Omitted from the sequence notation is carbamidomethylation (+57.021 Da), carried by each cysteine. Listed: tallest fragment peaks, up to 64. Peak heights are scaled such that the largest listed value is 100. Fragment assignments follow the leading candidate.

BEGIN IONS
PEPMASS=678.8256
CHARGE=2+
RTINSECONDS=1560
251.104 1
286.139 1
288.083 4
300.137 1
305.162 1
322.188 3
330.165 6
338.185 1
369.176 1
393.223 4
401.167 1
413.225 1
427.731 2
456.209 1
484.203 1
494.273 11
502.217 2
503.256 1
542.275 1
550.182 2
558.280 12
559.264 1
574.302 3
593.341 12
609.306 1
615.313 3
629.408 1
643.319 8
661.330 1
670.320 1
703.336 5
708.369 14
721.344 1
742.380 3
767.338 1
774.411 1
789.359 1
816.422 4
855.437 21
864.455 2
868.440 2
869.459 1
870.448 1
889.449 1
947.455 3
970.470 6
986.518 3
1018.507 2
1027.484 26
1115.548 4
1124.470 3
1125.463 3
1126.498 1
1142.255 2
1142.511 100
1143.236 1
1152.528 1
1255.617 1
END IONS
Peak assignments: int. IDG at 286.14, int. DGD at 288.08, y2-NH3+ at 305.16, y2+ at 322.19, b3+ at 330.17, b4-H2O+ at 369.18, y3+ at 393.22, int. IDGD at 401.17, b5-H2O+ at 484.20, y4+ at 494.27, b5+ at 502.22, y5+ at 593.34, parent-NH3++ at 670.32, y6+ at 708.37, y7+ at 855.44, y8+ at 970.47, y9+ at 1027.48, y10+ at 1142.51
Putative IDs:
* TIDGDFDVTAFR (0.99)
Modifications: none | Calculated mass: 1355.6357 Da | Precursor error: +0.7 ppm | Explained intensity: 70% | Bond coverage: 9 of 11 | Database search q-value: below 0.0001

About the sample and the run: The origin of the sample is Myxococcus xanthus. The study asks how the diguanylate cyclase DmxA is recruited to the cell division site in Myxococcus xanthus and how its cytokinesis-timed c-di-GMP burst yields phenotypically similar daughter cells. Proximity labelling with miniTurbo-tagged baits (DmxA, FtsK) versus an sfGFP-miniTurbo control was used in cephalexin-treated cells to find divisome partners. Sample details: material: cells; treatment: biotin 100 µM and cephalexin 35 µg/ml; time: 4 h; medium: 1% CTT liquid medium; extract: streptavidin enrichment of biotinylated proteins, on-bead tryptic digest. The proteins underwent trypsin digestion. Instrument = Orbitrap Exploris 480; fragmentation = HCD.